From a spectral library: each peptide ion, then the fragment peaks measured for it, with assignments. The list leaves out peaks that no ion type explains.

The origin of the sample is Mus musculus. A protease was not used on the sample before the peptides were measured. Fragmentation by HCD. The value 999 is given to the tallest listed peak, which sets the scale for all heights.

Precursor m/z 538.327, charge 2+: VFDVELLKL
120.081 999 imm. F
132.102 51 y1
187.108 84 int. DV-CO
215.103 112 int. DV
219.150 921 a2
229.119 57 int. VE
242.187 153 y2-H2O
243.135 64 int. EL
243.171 40 y2-NH3
247.145 209 b2
260.198 326 y2
263.104 85 int. FD
342.204 85 int. VEL
344.146 279 int. DVE
362.172 194 b3
373.282 120 y3
457.231 287 int. DVEL
486.366 66 y4
491.215 57 int. FDVE
615.409 83 y5
714.478 82 y6
829.505 352 y7
976.574 179 y8
Confidence in the match: confident, 99%

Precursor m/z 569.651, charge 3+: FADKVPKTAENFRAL
102.056 61 imm. E
120.081 999 imm. F
145.098 47 int. TA-CO
173.093 54 int. TA
187.072 45 int. AD
191.118 312 a2
219.114 171 b2
223.108 61 b4-NH3++
226.156 203 int. PK
244.130 136 int. DK
334.141 53 b3
343.199 81 int. DKV
414.236 80 int. ADKV
462.236 62 b4
496.946 48 y13+++
506.311 51 y4
520.625 85 y14+++
525.292 35 y9++
543.295 43 b5-H2O
561.305 111 b5
563.644 58 prec-H2O+++
564.813 45 y10-H2O++
573.819 368 y10++
620.354 139 y5
623.353 160 y11++
687.401 60 y12++
744.914 123 y13++
749.396 145 y6
780.432 93 y14++
820.434 179 y7
903.472 37 y8-H2O
921.481 162 y8
1146.630 197 y10
Confidence in the match: confident, 99%

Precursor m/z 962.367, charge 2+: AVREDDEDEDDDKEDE
102.056 53 imm. E
143.118 63 a2
148.061 75 y1
171.113 52 b2
244.130 121 int. DK
245.077 69 y2-H2O
263.088 53 y2
327.215 59 b3
355.163 34 int. DKE-H2O
373.173 70 int. DKE
374.121 45 y3-H2O
392.131 59 y3
456.258 41 b4
488.200 70 int. DDKE
520.226 261 y4
571.285 251 b5
635.254 305 y5
686.312 377 b6
732.271 38 y6-H2O
750.280 143 y6
757.799 77 b13-H2O++
766.805 107 b13++
815.355 161 b7
822.320 301 b14-H2O++
831.326 675 b14++
847.296 58 y7-H2O
865.308 104 y7
877.313 35 y14++
879.834 41 b15-H2O++
888.839 999 b15++
930.382 397 b8
953.361 378 prec-H2O++
976.338 36 y8-H2O
994.351 158 y8
1059.425 199 b9
1091.369 39 y9-H2O
1109.378 71 y9
1174.454 333 b10
1238.421 117 y10
1289.481 418 b11
1353.448 82 y11
1386.498 55 b12-H2O
1404.508 601 b12
1532.603 84 b13
Confidence in the match: confident, 99%

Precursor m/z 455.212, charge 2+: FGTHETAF
102.056 24 imm. E
110.072 93 imm. H
120.081 999 imm. F
166.087 497 y1
177.103 29 a2
205.098 23 b2
237.124 39 y2
239.115 25 int. TH
267.109 29 int. HE
328.146 22 b6-H2O++
425.179 27 int. GTHE
572.248 33 b5
655.285 41 b6-H2O
673.296 49 b6
726.322 66 b7-H2O
744.333 68 b7
Confidence in the match: fairly confident, 95%